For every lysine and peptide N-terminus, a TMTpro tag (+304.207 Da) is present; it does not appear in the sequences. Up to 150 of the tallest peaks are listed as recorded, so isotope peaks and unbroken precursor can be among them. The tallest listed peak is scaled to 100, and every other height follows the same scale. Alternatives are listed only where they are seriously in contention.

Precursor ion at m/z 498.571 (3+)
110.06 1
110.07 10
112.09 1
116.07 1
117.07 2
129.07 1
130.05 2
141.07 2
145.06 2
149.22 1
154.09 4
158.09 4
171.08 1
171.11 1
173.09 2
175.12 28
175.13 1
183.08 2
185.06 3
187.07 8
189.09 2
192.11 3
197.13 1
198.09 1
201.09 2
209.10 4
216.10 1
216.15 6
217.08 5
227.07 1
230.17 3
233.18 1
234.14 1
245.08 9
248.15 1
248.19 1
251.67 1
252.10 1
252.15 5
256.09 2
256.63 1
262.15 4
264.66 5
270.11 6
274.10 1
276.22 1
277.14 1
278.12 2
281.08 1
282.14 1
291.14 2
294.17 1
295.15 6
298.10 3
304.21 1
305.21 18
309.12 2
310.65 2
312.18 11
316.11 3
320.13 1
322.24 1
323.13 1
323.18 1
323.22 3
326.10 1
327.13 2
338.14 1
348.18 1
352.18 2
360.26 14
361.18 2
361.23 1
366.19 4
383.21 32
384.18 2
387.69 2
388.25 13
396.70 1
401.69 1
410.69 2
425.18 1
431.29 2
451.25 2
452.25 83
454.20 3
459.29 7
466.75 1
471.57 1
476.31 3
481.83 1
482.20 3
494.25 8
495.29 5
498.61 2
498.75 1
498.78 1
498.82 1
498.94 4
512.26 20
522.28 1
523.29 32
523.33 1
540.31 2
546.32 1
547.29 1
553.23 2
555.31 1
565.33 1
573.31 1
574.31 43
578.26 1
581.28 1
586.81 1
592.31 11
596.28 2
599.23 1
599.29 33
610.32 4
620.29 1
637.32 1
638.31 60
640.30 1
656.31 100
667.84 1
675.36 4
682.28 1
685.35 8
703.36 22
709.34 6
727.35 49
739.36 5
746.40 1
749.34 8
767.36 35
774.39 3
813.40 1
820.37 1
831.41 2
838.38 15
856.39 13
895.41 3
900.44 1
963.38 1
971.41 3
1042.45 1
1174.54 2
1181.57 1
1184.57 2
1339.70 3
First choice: M(+15.99)ADEAGSEAHR
Assignment confidence: 99%
Modifications: oxidation on M1
Elemental formula: C53[13C]7H97N17[15N]2O23S
Matched intensity: 77%
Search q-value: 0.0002
Protein: Fibrinogen alpha chain (Fga, E9PV24)
Position in protein: 525-535
Observed mass: 1492.691 Da
Stretches of unproven order: none
Peak assignments: 110.07 imm. H, 112.09 imm. R-NH3, 117.07 int(GS-CO), 129.07 int(AG), 145.06 int(GS), 158.09 y1-NH3, 173.09 int(EA-CO), 175.12 y1, 183.08 int(EA-H2O), 187.07 int(AD), 189.09 int(SE-CO), 192.11 y3++, 198.09 int(AGS-H2O), 201.09 int(EA), 209.10 int(AH), 216.10 int(AGS), 217.08 int(SE), 227.07 int(DE-H2O), 245.08 int(DE), 256.09 int(GSE-H2O), 256.63 y4++, 274.10 int(GSE), 291.14 y5-H2O++, 294.17 y2-H2O, 295.15 y2-NH3, 298.10 int(ADE-H2O), 305.21 intact tag, 312.18 y2, 316.11 int(ADE), 320.13 int(EAH-H2O), 338.14 int(EAH), 366.19 y3-NH3, 383.21 y3, 425.18 int(SEAH), 452.25 b1, 459.29 b2-CH4SO, 494.25 y4-H2O, 495.29 a2, 512.26 y4, 523.29 b2, 574.31 b3-CH4SO, 581.28 y5-H2O, 599.29 y5, 610.32 a3, 638.31 b3, 656.31 y6, 703.36 b4-CH4SO, 709.34 y7-H2O, 727.35 y7, 739.36 a4, 749.34 b4-H2O, 767.36 b4, 774.39 b5-CH4SO, 820.37 b5-H2O, 831.41 b6-CH4SO, 856.39 y8, 895.41 b6, 971.41 y9, 1042.45 y10

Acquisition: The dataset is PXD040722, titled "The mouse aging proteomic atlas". Sampled organism(s): Mus musculus. Sample details: strain: C57BL/6J; genotype: wild type; mixed in run: ages 6, 15, 24 and 30 months. The enzyme used for digestion was trypsin. Acquisition instrument: Orbitrap Fusion Lumos.